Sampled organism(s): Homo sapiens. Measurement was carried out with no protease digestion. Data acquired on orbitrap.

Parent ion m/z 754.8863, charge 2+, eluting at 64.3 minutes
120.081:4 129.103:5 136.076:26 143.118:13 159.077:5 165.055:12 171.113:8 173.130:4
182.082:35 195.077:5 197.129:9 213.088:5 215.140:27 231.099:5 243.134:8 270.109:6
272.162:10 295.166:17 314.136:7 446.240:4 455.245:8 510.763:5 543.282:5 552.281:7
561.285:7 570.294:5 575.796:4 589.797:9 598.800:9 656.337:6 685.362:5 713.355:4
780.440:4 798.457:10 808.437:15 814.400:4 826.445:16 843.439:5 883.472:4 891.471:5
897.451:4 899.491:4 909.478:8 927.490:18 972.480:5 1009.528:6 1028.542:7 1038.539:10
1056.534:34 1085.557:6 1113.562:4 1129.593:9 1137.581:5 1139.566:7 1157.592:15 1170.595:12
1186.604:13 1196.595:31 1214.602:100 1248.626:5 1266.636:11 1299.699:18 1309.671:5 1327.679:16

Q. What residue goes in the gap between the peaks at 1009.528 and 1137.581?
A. Gap: 128.053 | Match: glutamine (Q) | Residue mass: 128.059

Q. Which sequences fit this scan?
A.
* EIEQRGLTETGLY - confident, 99%

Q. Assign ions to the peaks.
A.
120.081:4[none] 129.103:5[none] 136.076:26[Imm-Y] 143.118:13[int GL-CO] 159.077:5[int TG] 165.055:12[none] 171.113:8[int GL] 173.130:4[none]
182.082:35[y1] 195.077:5[none] 197.129:9[none] 213.088:5[int TE-H2O] 215.140:27[a2] 231.099:5[int TE] 243.134:8[b2] 270.109:6[none]
272.162:10[int GLT] 295.166:17[y2] 314.136:7[none] 446.240:4[none] 455.245:8[b8-H2O++] 510.763:5[none] 543.282:5[none] 552.281:7[none]
561.285:7[none] 570.294:5[b10-H2O++] 575.796:4[none] 589.797:9[none] 598.800:9[b11-H2O++] 656.337:6[b5] 685.362:5[a6] 713.355:4[b6]
780.440:4[none] 798.457:10[none] 808.437:15[b7-H2O] 814.400:4[none] 826.445:16[b7] 843.439:5[none] 883.472:4[none] 891.471:5[none]
897.451:4[none] 899.491:4[a8] 909.478:8[b8-H2O] 927.490:18[b8] 972.480:5[none] 1009.528:6[y9] 1028.542:7[a9] 1038.539:10[none]
1056.534:34[b9] 1085.557:6[none] 1113.562:4[none] 1129.593:9[a10] 1137.581:5[y10] 1139.566:7[b10-H2O] 1157.592:15[b10] 1170.595:12[none]
1186.604:13[a11] 1196.595:31[b11-H2O] 1214.602:100[b11] 1248.626:5[y11-H2O] 1266.636:11[y11] 1299.699:18[a12] 1309.671:5[b12-H2O] 1327.679:16[b12]

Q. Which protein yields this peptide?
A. Rac GTPase-activating protein 1 (RACGAP1, Q9H0H5), residues 372 to 384.

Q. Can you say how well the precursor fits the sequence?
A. The theoretical value, m/z 754.8832, yields a relative error of +4.1 ppm.